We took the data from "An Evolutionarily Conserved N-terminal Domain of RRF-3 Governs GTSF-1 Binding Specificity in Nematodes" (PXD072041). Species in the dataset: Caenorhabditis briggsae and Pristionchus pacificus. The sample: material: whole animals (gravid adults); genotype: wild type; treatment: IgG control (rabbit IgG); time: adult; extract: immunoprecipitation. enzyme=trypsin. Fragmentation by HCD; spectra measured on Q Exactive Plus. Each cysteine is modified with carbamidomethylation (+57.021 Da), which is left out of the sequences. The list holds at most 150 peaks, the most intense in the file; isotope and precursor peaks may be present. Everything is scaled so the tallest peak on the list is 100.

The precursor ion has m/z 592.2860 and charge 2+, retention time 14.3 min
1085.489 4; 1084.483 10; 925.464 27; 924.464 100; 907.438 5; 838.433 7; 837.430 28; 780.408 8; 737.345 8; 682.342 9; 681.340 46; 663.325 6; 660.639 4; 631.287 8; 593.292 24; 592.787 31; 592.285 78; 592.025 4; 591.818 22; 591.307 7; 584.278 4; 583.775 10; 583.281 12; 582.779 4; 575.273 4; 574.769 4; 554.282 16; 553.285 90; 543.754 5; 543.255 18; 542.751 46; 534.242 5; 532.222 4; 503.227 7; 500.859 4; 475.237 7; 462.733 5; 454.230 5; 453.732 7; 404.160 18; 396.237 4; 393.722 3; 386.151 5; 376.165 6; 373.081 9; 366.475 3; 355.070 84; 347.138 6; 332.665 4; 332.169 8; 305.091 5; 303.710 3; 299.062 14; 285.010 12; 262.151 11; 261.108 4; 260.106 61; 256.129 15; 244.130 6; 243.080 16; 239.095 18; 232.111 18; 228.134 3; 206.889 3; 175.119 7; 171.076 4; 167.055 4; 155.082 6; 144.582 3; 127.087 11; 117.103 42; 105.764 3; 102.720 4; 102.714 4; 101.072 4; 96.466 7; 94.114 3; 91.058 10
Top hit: VCSGVQPGHSR
Match probability: 99%
PTMs: only the fixed ones; Calculated mass: 1182.5564 Da; Mass error: +0.9 ppm; Backbone bonds with an ion: 8 of 10; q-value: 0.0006; Protein: Golgi apparatus protein 1 (WBGene00092438, A0A8R1U4X7); Protein positions: 1129-1139; Species: Pristionchus pacificus; Measured neutral mass: 1182.557 Da
Fragment matches:
- imm Q, 101.072
- internal-PG-CO, 127.087
- internal-PG, 155.082
- y1, 175.119
- internal-VQ, 228.134
- a2, 232.111
- internal-SGV, 244.130
- b2, 260.106
- b2 isotope, 261.108
- y2, 262.151
- internal-CSG, 305.091
- y6-H2O²⁺, 332.169
- y6-NH3²⁺, 332.665
- b3, 347.138
- a4, 376.165
- b4-H2O, 386.151
- b4, 404.160
- y9-H2O²⁺, 453.732
- y9-H2O²⁺ isotope, 454.230
- y9²⁺, 462.733
- a5, 475.237
- b5, 503.227
- y10-NH3²⁺, 534.242
- y10²⁺, 542.751
- y10²⁺ isotope, 543.255
- y10²⁺ 2nd isotope, 543.754
- y5, 553.285
- precursor-H2O²⁺, 583.281
- precursor-NH3²⁺, 583.775
- precursor-NH3²⁺ isotope, 584.278
- precursor²⁺, 592.285
- precursor²⁺ isotope, 592.787
- precursor²⁺ 2nd isotope, 593.292
- b6, 631.287
- y6-H2O, 663.325
- y6, 681.340
- y6 isotope, 682.342
- y7, 780.408
- y8, 837.430
- y8 isotope, 838.433
- y9-NH3, 907.438
- y9, 924.464
- y9 isotope, 925.464
- y10, 1084.483
- y10 isotope, 1085.489